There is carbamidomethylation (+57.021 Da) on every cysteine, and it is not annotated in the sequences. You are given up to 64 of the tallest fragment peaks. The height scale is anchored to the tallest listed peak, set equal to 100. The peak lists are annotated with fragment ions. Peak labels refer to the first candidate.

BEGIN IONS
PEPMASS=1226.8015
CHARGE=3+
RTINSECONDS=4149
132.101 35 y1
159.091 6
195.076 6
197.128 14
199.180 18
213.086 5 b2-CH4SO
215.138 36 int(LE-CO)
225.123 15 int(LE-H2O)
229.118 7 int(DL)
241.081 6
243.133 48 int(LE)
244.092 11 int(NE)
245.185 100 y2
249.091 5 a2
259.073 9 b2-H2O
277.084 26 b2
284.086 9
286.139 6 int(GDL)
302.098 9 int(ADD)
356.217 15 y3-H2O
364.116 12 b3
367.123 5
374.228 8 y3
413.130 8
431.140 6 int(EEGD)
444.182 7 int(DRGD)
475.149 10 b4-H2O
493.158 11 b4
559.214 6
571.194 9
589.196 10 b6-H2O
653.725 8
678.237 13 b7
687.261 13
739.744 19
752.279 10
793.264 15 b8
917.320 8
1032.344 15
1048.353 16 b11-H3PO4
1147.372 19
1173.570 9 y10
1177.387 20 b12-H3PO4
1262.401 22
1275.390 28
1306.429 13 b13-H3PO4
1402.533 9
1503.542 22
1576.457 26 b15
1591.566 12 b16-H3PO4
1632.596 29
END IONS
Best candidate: M(+15.99)ESEGGADDS(+79.97)AEEGDLLDDDDNEDRGDDQLELI (very likely)
Precursor mass error: -0.5 ppm | Share of listed intensity explained: 64% | Measured neutral mass: 3677.383 Da | Order not fixed by the main ion series: M1-E2, G5-A7, D9-D15, L16-E23, D24-L30

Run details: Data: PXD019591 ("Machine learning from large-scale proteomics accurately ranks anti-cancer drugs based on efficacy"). This one is from Homo sapiens. Sample details: material: cancer cell line. Proteolytic enzyme: trypsin. Recorded on Q Exactive Plus.